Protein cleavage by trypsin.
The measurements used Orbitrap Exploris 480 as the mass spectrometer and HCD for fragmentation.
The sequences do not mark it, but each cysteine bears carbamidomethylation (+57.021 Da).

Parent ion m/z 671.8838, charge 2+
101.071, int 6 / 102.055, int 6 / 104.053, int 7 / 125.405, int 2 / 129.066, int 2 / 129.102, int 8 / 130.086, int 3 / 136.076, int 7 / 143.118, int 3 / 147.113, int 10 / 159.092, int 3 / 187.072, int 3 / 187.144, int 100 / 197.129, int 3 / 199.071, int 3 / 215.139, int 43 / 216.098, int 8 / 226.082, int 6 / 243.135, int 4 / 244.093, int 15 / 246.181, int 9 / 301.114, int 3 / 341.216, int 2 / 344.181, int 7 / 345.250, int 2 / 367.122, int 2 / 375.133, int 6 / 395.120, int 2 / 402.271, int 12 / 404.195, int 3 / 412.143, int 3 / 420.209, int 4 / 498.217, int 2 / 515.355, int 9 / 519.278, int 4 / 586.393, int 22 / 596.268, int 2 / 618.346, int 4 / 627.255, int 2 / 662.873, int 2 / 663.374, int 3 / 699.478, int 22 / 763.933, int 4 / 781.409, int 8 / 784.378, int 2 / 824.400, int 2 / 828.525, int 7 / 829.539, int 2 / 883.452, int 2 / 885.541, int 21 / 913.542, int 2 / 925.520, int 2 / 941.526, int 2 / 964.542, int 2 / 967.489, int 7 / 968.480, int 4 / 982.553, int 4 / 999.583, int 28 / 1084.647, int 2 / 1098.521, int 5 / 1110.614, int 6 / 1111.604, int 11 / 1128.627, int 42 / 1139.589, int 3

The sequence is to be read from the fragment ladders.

Taking the precursor at m/z 671.8838 with its charge of 2+, we get a neutral mass of 1341.753 Da.

y ladder as read from the C-terminus, with water plus a proton (19.018) as the base:
y1 147.113: +128.095 = K
y2 246.181: +99.068 = V
y3 345.250: +99.069 = V
y4 402.271: +57.021 = G
y5 515.355: +113.084 = L/I
y6 586.393: +71.038 = A
y7 699.478: +113.085 = L/I
y8 828.525: +129.047 = E
y9 885.541: +57.016 = G
y10 999.583: +114.042 = N
y11 1128.627: +129.044 = E
Step from the last y ion to MH+: 214.13 = a mass that would fit L/I + T

b series | from N-terminus | start H+ (1.007):
b2 215.139: +214.132 = a mass that would fit L/I + T
b3 344.181: +129.042 = E

Reading, N- to C-terminus: <gap 214.132>ENGELALGVVK (unresolved stretches are given as masses). L is written for L/I.

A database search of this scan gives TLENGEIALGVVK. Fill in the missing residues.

TL weighs 214.132, for the gap of 214.132.
Its calculated mass is 1341.750 Da, and the precursor gives 1341.753.

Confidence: confident
Identified fragments: 102.055 = imm E | 129.102 = y1-18 | 130.086 = y1-17 | 147.113 = y1 | 187.072 = internal-GE | 187.144 = a2 | 197.129 = b2-18 | 215.139 = b2 | 243.135 = internal-LE | 246.181 = y2 | 301.114 = internal-ENG | 341.216 = internal-ALGV | 344.181 = b3 | 345.250 = y3 | 402.271 = y4 | 498.217 = b5-17 | 515.355 = y5 | 586.393 = y6 | 662.873 = precursor-18^2 | 663.374 = precursor-17^2 | 699.478 = y7 | 828.525 = y8 | 885.541 = y9 | 982.553 = y10-17 | 999.583 = y10 | 1110.614 = y11-18 | 1111.604 = y11-17 | 1128.627 = y11
Probably mixed in: NEMWYVVSADK [z=2] - 244.093 = b2 | 375.133 = b3 | 420.209 = y4 | 519.278 = y5 | 618.346 = y6 | 781.409 = y7 | 967.489 = y8